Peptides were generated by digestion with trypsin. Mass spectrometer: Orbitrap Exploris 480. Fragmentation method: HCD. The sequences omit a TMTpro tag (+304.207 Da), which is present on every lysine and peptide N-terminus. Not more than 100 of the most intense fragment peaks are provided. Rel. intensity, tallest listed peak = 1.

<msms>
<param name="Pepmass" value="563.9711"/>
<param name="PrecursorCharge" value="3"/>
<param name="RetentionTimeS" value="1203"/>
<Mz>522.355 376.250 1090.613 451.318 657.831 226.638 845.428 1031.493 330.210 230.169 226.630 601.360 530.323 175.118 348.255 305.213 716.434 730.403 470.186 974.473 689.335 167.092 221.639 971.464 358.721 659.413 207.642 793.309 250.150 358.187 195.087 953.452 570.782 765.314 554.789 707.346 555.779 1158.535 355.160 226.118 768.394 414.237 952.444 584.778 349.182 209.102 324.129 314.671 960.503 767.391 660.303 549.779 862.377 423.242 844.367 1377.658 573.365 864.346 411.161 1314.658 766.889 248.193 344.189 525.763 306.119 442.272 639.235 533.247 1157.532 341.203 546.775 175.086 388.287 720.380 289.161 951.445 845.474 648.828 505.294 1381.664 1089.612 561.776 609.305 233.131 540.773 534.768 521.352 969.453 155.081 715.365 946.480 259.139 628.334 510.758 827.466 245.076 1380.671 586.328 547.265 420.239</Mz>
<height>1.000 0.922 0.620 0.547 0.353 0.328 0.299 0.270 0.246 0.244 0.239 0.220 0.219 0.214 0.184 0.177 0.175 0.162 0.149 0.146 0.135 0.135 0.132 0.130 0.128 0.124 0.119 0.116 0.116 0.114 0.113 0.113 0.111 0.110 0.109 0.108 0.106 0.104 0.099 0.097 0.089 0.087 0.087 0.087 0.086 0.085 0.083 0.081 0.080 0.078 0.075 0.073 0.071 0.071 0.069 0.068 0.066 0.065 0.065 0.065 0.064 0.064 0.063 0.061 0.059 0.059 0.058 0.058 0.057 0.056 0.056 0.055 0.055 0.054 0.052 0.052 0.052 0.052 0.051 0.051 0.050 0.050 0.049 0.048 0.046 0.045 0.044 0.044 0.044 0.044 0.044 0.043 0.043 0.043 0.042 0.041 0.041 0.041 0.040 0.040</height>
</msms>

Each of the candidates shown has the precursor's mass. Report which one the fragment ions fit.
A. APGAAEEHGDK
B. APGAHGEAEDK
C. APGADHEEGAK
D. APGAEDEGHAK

D fits best. Totals of matched b and y ions: 7 for A, 7 for B, 9 for C and 20 for D.

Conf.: 99%
Assignments:
451.32	y1+
522.36	y2+
659.41	y3+
330.21	y3++
716.43	y4+
358.72	y4++
845.47	y5+
423.24	y5++
960.50	y6+
609.31	y9++
1314.66	y10+
657.83	y10++
376.25	b1+
530.32	b3+
601.36	b4+
730.40	b5+
845.43	b6+
974.47	b7+
1031.49	b8+
584.78	b9++
827.47	y5-H2O+
414.24	y5-H2O++
648.83	y10-H2O++
348.26	a1+
573.37	a4+
946.48	a7+
155.08	int(PG)
167.09	int(GH-CO)
195.09	int(GH)
209.10	int(HA)
226.12	int(PGA)
245.08	int(ED)
306.12	int(EGH-H2O)
324.13	int(EGH)
355.16	int(PGAE)
470.19	int(PGAED)
305.21	cleaved tag